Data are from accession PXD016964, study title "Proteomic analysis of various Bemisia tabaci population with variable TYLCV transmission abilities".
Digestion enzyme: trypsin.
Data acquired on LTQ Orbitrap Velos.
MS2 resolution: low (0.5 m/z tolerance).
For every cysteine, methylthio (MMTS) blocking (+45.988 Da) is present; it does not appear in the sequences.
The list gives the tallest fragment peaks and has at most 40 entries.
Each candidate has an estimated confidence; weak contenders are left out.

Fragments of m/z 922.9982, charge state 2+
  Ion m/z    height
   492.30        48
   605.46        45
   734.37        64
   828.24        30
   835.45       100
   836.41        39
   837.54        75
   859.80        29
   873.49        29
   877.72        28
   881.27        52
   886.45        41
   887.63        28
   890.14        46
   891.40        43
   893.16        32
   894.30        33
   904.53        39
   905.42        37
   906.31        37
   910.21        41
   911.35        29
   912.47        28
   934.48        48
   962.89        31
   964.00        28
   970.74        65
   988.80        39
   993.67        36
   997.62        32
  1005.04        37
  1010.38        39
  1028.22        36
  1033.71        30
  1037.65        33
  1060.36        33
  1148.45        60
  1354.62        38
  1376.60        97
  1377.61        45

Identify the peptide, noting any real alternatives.
GNPTVEVDVVTELGLFR - 0.90

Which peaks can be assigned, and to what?
y4 (492.30); y5 (605.46); y6 (734.37); y7 (835.45); y7 M+1 (836.41); y15 2+ (837.54); y8 (934.48); b10 (1010.38); y9 (1033.71); y10 (1148.45); y12 (1376.60); y12 M+1 (1377.61)

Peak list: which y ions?
y4, y5, y6, y7, y8, y9, y10, y12 and y15.

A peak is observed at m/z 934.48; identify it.
Ion y8 is the peak at m/z 934.48: the last 8 residues (VTELGLFR), charge 1+.

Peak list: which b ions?
b10.

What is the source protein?
Enolase (BEMITA_LOCUS13484, A0A7S5HG60), residues 16 to 32.